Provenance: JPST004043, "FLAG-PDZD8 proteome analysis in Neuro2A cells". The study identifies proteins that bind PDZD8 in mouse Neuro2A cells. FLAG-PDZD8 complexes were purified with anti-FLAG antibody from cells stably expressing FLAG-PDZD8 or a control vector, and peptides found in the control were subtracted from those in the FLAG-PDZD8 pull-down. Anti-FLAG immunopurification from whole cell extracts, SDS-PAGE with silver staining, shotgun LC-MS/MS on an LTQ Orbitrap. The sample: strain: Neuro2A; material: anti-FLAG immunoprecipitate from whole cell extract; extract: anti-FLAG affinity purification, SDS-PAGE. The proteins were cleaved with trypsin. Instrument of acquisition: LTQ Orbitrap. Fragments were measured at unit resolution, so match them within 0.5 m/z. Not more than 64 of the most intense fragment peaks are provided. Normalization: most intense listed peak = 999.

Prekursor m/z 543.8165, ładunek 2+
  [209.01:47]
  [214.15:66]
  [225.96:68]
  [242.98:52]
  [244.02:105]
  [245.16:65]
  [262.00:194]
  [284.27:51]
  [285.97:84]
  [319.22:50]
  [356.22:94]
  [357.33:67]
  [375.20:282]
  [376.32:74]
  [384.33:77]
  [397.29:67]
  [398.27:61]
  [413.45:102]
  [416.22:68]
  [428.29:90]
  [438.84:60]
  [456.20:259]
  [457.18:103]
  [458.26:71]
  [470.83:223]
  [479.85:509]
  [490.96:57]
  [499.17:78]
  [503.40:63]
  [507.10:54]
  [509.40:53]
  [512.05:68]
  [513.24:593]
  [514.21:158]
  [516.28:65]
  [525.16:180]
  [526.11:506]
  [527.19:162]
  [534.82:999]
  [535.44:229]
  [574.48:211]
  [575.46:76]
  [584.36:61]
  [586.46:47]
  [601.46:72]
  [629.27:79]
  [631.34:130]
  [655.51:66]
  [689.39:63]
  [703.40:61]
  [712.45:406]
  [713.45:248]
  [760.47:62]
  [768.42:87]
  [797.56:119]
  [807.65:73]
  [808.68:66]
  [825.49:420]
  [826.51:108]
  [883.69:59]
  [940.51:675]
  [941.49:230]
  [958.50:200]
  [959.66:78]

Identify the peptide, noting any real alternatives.
[Carbamidomethyl]-ALRDAKLDK
Conf.: probable, 85%
Runners-up: something unlisted (outside chance, 15%)

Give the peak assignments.
ion	m/z
y2	262.00
y3	375.20
y4	503.40
y5	574.48
y6	689.39
y8	958.50
y8 2+	479.85
b3	398.27
b4	513.24
b5	584.36
b6	712.45
b7	825.49
b7 2+	413.45
b8	940.51
y2-H2O	244.02
a2	214.15
b8 2+ or y8-H2O 2+	470.83
precursor-H2O 2+	534.82
y3 isotope	376.32
b4 isotope	514.21
y5 isotope	575.46
b7 isotope	826.51
y8 isotope	959.66

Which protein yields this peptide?
Heat shock cognate 71 kDa protein (Hspa8, P63017), residues 320 to 328; the same sequence is also encoded elsewhere (other genes: 2).

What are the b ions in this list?
b3, b4, b5, b6, b7 and b8.

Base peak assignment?
Identity of m/z 534.82: precursor-H2O 2+ - the whole peptide after loss of water.